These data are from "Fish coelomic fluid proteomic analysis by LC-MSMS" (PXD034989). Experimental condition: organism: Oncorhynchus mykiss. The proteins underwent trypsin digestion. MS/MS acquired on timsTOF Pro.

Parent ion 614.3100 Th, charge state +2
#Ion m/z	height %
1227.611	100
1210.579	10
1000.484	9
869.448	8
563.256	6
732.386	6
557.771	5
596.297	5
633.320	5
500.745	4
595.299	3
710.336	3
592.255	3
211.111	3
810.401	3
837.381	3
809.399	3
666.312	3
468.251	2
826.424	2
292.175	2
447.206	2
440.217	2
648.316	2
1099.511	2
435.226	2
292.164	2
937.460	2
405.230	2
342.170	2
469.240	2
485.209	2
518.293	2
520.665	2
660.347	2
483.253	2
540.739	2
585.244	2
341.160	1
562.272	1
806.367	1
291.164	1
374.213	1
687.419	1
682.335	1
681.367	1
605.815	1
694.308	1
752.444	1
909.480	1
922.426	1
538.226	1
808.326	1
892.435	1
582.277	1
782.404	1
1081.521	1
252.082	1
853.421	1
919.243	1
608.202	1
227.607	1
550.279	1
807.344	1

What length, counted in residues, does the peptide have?
11 residues long.

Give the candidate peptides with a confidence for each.
LNMHVDVQSGK
ID confidence: almost certain

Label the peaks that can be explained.
b(2)-17 211.111 | y(3) 291.164 | b(3)-18 341.160 | y(8)^2 435.226 | b(8)^2 469.240 | y(9)^2 500.745 | y(5) 518.293 | y(10)^2 557.771 | b(5) 595.299 | y(6) 633.320 | a(6) 682.335 | b(6) 710.336 | y(7) 732.386 | b(7) 809.399 | b(7) M+1 810.401 | y(8) 869.448 | b(8) 937.460 | y(9) 1000.484 | b(10) 1081.521 | precursor 1227.611

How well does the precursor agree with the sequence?
Compared with the calculated m/z (614.3112), the error amounts to -1.9 ppm.

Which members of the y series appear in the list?
y3, y5, y6, y7, y8, y9 and y10.

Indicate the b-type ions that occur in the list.
b5, b6, b7, b8 and b10.